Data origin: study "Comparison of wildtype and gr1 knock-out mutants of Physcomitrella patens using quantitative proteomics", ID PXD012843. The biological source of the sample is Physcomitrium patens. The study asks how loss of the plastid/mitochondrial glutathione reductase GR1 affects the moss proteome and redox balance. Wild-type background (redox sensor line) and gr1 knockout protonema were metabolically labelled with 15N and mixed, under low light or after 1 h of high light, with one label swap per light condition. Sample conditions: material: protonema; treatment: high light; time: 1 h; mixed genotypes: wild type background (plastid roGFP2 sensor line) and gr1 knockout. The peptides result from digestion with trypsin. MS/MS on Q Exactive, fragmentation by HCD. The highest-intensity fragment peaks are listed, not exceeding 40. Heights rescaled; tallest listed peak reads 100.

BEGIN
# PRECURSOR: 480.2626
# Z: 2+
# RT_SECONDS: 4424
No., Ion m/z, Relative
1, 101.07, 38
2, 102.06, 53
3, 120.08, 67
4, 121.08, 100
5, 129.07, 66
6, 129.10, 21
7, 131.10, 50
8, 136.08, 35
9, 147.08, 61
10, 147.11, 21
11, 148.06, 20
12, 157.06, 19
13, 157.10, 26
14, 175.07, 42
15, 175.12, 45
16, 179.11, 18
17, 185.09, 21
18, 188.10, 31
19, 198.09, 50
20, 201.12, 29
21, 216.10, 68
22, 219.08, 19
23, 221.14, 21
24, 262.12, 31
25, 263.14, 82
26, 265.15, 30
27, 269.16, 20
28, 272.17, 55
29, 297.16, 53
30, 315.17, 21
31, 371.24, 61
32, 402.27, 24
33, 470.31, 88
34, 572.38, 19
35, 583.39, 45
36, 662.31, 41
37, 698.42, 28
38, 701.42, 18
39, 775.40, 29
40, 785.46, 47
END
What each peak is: 175.12 y1 +R, 272.17 y2 +P, 371.24 y3 +V, 470.31 y4 +V, 583.39 y5 +L, 698.42 y6 +D, 785.46 y7 +S, 175.07 b2 +SS, 157.06 b2-H2O, 147.08 a2
Proposed peptide: SSSDLVVPR - 99%
Mods: none | Formula: C40H70N12O15 | Calculated monoisotopic mass: 958.5084 Da | Error: +2.4 ppm | Backbone bonds with an ion: 7 of 8 | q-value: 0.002 | Protein match: BAHD family acyltransferase, clade V (LOC112275357, A0A2K1IM80) | Protein positions: 27-35 | Measured neutral mass: 958.511 Da | Specificity: one end was not made by the enzyme